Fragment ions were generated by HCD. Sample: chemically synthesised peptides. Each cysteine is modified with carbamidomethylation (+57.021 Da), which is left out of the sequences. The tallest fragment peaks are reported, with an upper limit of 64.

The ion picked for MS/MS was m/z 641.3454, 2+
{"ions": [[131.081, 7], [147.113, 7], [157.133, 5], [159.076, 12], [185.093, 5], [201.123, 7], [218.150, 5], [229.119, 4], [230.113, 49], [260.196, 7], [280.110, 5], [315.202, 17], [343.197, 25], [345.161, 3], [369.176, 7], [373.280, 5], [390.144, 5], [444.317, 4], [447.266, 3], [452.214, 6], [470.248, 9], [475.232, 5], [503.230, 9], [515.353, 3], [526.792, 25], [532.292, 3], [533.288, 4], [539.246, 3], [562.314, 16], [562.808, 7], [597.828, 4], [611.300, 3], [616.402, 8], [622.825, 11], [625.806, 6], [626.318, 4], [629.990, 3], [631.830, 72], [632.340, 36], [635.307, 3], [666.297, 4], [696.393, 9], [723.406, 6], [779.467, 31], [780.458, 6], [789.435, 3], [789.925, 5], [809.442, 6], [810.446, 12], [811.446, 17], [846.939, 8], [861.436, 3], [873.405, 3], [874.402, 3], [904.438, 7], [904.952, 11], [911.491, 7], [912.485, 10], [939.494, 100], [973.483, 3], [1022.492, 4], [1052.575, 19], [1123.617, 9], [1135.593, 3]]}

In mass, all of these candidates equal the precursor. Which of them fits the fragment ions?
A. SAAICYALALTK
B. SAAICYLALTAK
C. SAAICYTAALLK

C (SAAICYTAALLK). Matches (b and y ions) = 16 for A, 17 for B and 20 for C.

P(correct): 99%
Peaks accounted for: 131.081 -> a2+ | 147.113 -> y1+ | 159.076 -> b2+ | 230.113 -> b3+ | 260.196 -> y2+ | 315.202 -> a4+ | 343.197 -> b4+ | 345.161 -> internal AIC | 373.280 -> y3+ | 444.317 -> y4+ | 470.248 -> y8++ | 475.232 -> a5+ | 503.230 -> b5+ | 515.353 -> y5+ | 526.792 -> y9++ | 562.314 -> y10++ | 597.828 -> y11++ | 616.402 -> y6+ | 632.340 -> parent-H2O++ | 666.297 -> b6+ | 779.467 -> y7+ | 939.494 -> y8+ | 1022.492 -> b10+ | 1052.575 -> y9+ | 1123.617 -> y10+